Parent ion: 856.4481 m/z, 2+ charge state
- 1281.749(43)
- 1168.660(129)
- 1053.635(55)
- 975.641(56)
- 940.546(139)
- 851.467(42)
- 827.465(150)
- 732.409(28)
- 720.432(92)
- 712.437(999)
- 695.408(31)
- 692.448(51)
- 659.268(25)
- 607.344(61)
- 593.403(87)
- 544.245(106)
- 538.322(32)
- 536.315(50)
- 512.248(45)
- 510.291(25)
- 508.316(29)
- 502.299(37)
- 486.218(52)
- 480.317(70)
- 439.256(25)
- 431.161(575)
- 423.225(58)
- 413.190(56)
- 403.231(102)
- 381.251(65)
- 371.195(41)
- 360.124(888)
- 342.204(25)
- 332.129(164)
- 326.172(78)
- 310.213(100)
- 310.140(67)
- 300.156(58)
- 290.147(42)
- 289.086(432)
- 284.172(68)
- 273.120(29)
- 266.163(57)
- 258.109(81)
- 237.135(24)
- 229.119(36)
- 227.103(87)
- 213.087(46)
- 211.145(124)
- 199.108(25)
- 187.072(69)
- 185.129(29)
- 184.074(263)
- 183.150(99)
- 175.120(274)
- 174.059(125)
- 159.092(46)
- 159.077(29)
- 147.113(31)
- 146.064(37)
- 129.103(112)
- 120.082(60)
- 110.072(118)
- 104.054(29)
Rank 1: (ac)-MDAALDILDPLVLDR [99%]
Modifications: acetylation on the N-terminus
Elemental formula: C75H126N18O25S
Share of listed intensity explained: 74%
Bonds covered: 13 of 14
From protein: Lathosterol oxidase (NCU04983, Q7S102)
Protein positions: 1-15
Species: Neurospora crassa
Observed mass: 1710.882 Da
Peak assignments:
- 1281.749(43) [y11]
- 1168.660(129) [y10]
- 1053.635(55) [y9]
- 975.641(56) [unknown]
- 940.546(139) [y8]
- 851.467(42) [unknown]
- 827.465(150) [y7]
- 732.409(28) [unknown]
- 720.432(92) [unknown]
- 712.437(999) [y6]
- 695.408(31) [y6-NH3]
- 692.448(51) [unknown]
- 659.268(25) [b6]
- 607.344(61) [unknown]
- 593.403(87) [unknown]
- 544.245(106) [b5]
- 538.322(32) [int(PLVLD)]
- 536.315(50) [unknown]
- 512.248(45) [unknown]
- 510.291(25) [unknown]
- 508.316(29) [unknown]
- 502.299(37) [y4]
- 486.218(52) [unknown]
- 480.317(70) [unknown]
- 439.256(25) [int(ILDP)]
- 431.161(575) [b4]
- 423.225(58) [unknown]
- 413.190(56) [unknown]
- 403.231(102) [y3]
- 381.251(65) [unknown]
- 371.195(41) [int(DAAL)]
- 360.124(888) [b3]
- 342.204(25) [int(LDI)]
- 332.129(164) [a3]
- 326.172(78) [int(LDP)]
- 310.213(100) [int(PLV)]
- 310.140(67) [unknown]
- 300.156(58) [int(ALD)]
- 290.147(42) [y2]
- 289.086(432) [b2]
- 284.172(68) [unknown]
- 273.120(29) [y2-NH3]
- 266.163(57) [unknown]
- 258.109(81) [int(DAA)]
- 237.135(24) [unknown]
- 229.119(36) [int(LD)]
- 227.103(87) [unknown]
- 213.087(46) [int(DP)]
- 211.145(124) [int(PL)]
- 199.108(25) [unknown]
- 187.072(69) [int(DA)]
- 185.129(29) [int(AL)]
- 184.074(263) [unknown]
- 183.150(99) [int(PL-CO)]
- 175.120(274) [y1]
- 174.059(125) [b1]
- 159.092(46) [unknown]
- 159.077(29) [int(DA-CO)]
- 147.113(31) [unknown]
- 146.064(37) [a1]
- 129.103(112) [unknown]
- 120.082(60) [unknown]
- 110.072(118) [unknown]
- 104.054(29) [immonium M]

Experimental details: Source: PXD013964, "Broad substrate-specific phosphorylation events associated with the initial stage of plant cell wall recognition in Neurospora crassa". Organism of origin: Neurospora crassa. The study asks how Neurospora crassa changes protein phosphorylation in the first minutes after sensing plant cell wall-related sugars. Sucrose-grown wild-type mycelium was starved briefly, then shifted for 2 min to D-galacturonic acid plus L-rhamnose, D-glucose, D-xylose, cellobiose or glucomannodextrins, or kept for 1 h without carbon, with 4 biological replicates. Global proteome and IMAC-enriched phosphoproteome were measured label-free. Recorded for this sample: strain: FGSC 2489; genotype: wild type; medium: Vogel's salts, pre-grown on 2% sucrose; treatment: D-xylose; dose: 2 mM; time: 2 minute. Digested with trypsin. The peptides were measured on Q Exactive.